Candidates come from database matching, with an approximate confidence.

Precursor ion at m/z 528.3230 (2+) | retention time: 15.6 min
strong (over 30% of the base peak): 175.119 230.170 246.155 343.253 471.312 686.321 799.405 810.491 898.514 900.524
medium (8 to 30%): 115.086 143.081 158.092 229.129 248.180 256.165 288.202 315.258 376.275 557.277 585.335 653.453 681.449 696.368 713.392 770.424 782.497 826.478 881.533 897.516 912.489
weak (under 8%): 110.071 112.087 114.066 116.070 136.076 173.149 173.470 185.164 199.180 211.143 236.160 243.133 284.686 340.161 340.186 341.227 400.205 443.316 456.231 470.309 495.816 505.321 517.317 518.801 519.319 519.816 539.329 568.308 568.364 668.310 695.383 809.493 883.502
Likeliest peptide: (tmt)-IQPLEAR - very high
PTMs: a TMT 6/10/11-plex tag on the N-terminus
Molecular formula: C44[13C]4H83N12[15N]O13
Calculated mass: 1054.6338 Da
Mass error: -2.2 ppm
Share of listed intensity explained: 59%
Backbone bonds with an ion: 6 of 6
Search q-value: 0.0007
Protein's organism: Chaetomium thermophilum
Observed mass: 1054.631 Da
Residues the ladder does not order: none
Peak assignments: immonium R-NH3 = 112.087; y1-NH3 = 158.092; y1 = 175.119; internal PL = 211.143; y2-NH3 = 229.129; whole tag = 230.170; internal LE = 243.133; y2 = 246.155; a1 = 315.258; internal PLE = 340.186; b1 = 343.253; a2 = 443.316; b2 = 471.312; precursor-H2O++ = 519.319; precursor-H2O++ isotope = 519.816; y5-NH3 = 568.308; b3 = 568.364; y5 = 585.335; a4 = 653.453; b4 = 681.449; y6-H2O = 695.383; y6-NH3 = 696.368; y6 = 713.392; a5 = 782.497; b5 = 810.491; b6 = 881.533

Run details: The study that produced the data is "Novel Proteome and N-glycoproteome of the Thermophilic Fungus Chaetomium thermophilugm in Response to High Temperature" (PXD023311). This sample is of Thermochaetoides thermophila origin. Sample conditions: strain: CGMCC 3.17990; material: mycelium; medium: CCM medium; time: 3 days growth; temperature: 30, 50 and 55 °C mixed in one TMT set; fraction: 5. For digestion, trypsin was used. The instrument in this experiment was Q Exactive Plus; ions were fragmented by HCD.